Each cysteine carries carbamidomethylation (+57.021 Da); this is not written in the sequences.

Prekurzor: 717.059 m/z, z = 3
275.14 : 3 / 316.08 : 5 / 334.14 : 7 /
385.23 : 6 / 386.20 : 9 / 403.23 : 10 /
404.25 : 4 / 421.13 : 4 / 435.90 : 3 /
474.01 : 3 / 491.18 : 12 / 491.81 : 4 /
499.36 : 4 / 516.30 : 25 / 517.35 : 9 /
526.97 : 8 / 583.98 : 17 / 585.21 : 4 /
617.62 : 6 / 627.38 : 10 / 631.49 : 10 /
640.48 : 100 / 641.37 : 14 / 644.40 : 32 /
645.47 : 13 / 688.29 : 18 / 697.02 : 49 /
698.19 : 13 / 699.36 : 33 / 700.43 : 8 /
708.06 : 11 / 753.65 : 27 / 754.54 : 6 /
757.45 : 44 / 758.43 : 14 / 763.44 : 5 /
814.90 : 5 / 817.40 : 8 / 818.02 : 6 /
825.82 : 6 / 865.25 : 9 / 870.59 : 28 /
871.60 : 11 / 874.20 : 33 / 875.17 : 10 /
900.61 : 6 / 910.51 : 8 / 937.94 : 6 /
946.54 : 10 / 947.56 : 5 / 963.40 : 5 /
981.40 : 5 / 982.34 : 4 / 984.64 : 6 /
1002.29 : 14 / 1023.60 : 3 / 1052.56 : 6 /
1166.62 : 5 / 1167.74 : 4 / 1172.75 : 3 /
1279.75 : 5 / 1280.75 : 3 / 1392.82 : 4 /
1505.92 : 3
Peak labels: {"y_2": 275.14, "y_3": 403.23, "y_4": 516.30, "y_5": 644.40, "y_6": 757.45, "y_7": 870.59, "y_7^2": 435.90, "b_2": 334.14, "b_3": 421.13, "b_6": 763.44, "b_7": 910.51, "b_8": 981.40, "b_8^2": 491.18, "b_9": 1052.56, "b_9^2": 526.97, "b_10": 1166.62, "b_10^2": 583.98, "b_11": 1279.75, "b_11^2": 640.48, "b_12": 1392.82, "b_12^2": 697.02, "b_13": 1505.92, "b_13^2": 753.65, "b_14^2": 817.40, "b_15^2": 874.20, "b_16^2": 937.94, "b_17^2": 1002.29, "y_3-H2O": 385.23, "y_3-NH3": 386.20, "y_4-NH3": 499.36, "y_5-NH3": 627.38, "b_2-H2O": 316.08, "b_11-H2O^2": 631.49, "y_15^2 or b_15-H2O^2": 865.25, "y_3 13C": 404.25, "y_4 13C": 517.35, "y_5 13C": 645.47, "y_6 13C": 758.43, "y_7 13C": 871.60, "b_10 13C": 1167.74, "b_11 13C": 1280.75}
Likeliest peptide: [Acetyl]-YQSTLQFAANLLLQIQQK (prob. 0.75) or none of these (prob. 0.25)
Measured neutral mass: 2148.155 Da

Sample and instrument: Organism(s): Arabidopsis thaliana. The protease here was trypsin. Analysis was carried out on LTQ Orbitrap Velos. Expect fragment mass errors of up to 0.5 m/z.